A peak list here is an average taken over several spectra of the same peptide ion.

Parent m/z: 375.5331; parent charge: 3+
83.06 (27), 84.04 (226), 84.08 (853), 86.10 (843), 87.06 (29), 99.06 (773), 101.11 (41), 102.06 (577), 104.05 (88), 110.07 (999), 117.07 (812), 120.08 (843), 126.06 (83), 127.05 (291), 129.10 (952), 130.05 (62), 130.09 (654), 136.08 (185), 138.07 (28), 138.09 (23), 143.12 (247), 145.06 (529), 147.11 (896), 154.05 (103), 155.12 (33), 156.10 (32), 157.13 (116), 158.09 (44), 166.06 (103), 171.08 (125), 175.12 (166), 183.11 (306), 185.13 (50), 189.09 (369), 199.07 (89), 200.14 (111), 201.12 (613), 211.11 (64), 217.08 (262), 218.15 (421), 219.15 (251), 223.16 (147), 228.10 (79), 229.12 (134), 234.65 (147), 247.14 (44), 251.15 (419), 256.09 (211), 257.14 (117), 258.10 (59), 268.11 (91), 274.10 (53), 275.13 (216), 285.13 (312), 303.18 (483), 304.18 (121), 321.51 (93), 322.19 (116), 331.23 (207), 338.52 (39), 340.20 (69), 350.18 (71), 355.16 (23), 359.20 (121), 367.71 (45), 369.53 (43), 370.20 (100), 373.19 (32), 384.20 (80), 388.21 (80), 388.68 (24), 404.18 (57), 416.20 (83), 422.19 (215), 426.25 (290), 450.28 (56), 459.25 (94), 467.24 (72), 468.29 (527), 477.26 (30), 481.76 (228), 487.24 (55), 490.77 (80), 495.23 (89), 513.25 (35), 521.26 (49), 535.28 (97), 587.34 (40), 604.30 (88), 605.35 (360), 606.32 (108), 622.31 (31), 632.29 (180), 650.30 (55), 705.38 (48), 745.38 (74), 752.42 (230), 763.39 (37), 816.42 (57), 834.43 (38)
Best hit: GSEVFHHLAK, 99%
Theoretical neutral mass: 1123.5774 Da; Matched intensity: 78%; Protein's organism: Escherichia coli; Order taken from the database: G1-S2
Explained peaks: {"y1": 147.11, "y2": 218.15, "y3": 331.23, "y4": 468.29, "y4^2+": 234.65, "y5": 605.35, "y5^2+": 303.18, "y6": 752.42, "y7^2+": 426.25, "y8^2+": 490.77, "b2": 145.06, "b3": 274.10, "y1-H2O": 129.10, "y1-NH3": 130.09, "y2-H2O": 200.14, "y2-NH3": 201.12, "y4-H2O": 450.28, "y8-H2O^2+": 481.76, "b2-H2O": 127.05, "b3-H2O": 256.09, "b4-H2O": 355.16, "b7-H2O^2+": 388.68, "a2": 117.07, "precursor-H2O^3+": 369.53, "internal-LA-CO": 157.13, "internal-LA": 185.13, "internal-SE-CO": 189.09, "internal-SE-H2O": 199.07, "internal-EV-H2O": 211.11, "internal-SE": 217.08, "internal-VF-CO": 219.15, "internal-HL-CO": 223.16, "internal-EV": 229.12, "internal-VF": 247.14, "internal-HL": 251.15, "internal-FH-CO": 257.14, "internal-HH": 275.13, "internal-FH": 285.13, "internal-HLA": 322.19, "internal-VFH": 384.20, "internal-HHL": 388.21, "internal-FHH": 422.19, "internal-HHLA": 459.25, "internal-EVFH": 513.25, "internal-VFHH": 521.26, "internal-FHHL": 535.28, "immonium E-H2O": 84.04, "immonium K-NH3": 84.08, "immonium L/I": 86.10, "immonium K": 101.11, "immonium E": 102.06, "immonium H": 110.07, "immonium F": 120.08}

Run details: The origin of the sample is Escherichia coli. Frag. method: HCD.